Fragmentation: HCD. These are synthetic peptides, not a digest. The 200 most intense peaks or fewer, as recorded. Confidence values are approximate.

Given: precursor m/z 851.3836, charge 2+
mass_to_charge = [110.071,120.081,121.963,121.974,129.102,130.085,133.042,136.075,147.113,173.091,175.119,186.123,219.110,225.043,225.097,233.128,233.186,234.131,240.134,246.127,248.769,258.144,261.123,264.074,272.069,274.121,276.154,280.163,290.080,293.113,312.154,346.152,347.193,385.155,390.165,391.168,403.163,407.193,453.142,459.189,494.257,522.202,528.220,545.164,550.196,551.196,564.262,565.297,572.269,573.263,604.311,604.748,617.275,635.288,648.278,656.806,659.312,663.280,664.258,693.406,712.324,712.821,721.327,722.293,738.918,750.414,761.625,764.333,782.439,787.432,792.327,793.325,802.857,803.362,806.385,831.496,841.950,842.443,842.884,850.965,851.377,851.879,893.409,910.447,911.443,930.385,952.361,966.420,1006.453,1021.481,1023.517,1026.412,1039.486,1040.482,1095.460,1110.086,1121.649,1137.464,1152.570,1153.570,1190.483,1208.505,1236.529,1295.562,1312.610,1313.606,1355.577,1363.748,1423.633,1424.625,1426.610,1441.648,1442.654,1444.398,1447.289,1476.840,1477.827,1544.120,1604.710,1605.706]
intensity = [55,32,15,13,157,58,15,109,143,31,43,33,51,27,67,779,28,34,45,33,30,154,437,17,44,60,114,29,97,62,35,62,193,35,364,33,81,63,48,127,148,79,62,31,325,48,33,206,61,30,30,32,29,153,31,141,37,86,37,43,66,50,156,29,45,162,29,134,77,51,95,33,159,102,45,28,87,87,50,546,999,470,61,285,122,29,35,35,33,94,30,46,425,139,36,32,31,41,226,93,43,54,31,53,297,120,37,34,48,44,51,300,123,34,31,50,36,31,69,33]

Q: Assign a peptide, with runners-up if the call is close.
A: PYEC[Carbamidomethyl]IEC[Carbamidomethyl]GKAFAEK
Confidence in the match: confident, 99%

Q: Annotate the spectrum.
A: 120.081 = Imm-F, 129.102 = y1-H2O, 130.085 = y1-NH3, 133.042 = Imm-C(cam), 136.075 = Imm-Y, 147.113 = y1, 186.123 = int GK, 233.128 = a2, 234.131 = a2 isotope, 246.127 = int C[Carbamidomethyl]I-CO, 258.144 = y2-H2O, 261.123 = b2, 272.069 = int EC[Carbamidomethyl]-H2O, 274.121 = int C[Carbamidomethyl]I, 276.154 = y2, 290.080 = int EC[Carbamidomethyl], 293.113 = int YE, 346.152 = int C[Carbamidomethyl]GK, 347.193 = y3, 385.155 = int EC[Carbamidomethyl]I-H2O, 390.165 = b3, 391.168 = b3 isotope, 403.163 = int EC[Carbamidomethyl]I, 453.142 = int YEC[Carbamidomethyl], 494.257 = y4, 522.202 = a4, 550.196 = b4, 551.196 = b4 isotope, 565.297 = y5, 635.288 = a5, 656.806 = y11++, 663.280 = b5, 712.324 = y12-H2O++, 712.821 = y12-H2O++ isotope, 721.327 = y12++, 750.414 = y7, 764.333 = a6, 792.327 = b6, 793.325 = b6 isotope, 802.857 = y13++, 803.362 = y13++ isotope, 910.447 = y8, 911.443 = y8 isotope, 952.361 = b7, 1021.481 = y9-H2O, 1039.486 = y9, 1040.482 = y9 isotope, 1137.464 = b9, 1152.570 = y10, 1153.570 = y10 isotope, 1208.505 = b10, 1312.610 = y11, 1313.606 = y11 isotope, 1355.577 = b11, 1423.633 = y12-H2O, 1424.625 = y12-H2O isotope, 1426.610 = b12, 1441.648 = y12, 1442.654 = y12 isotope, 1604.710 = y13, 1605.706 = y13 isotope

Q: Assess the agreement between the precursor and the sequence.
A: The error is -0.7 ppm, given a calculated m/z of 851.3842.

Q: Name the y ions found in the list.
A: y1, y2, y3, y4, y5, y7, y8, y9, y10, y11, y12 and y13.

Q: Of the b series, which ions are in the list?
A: b2, b3, b4, b5, b6, b7, b9, b10, b11 and b12.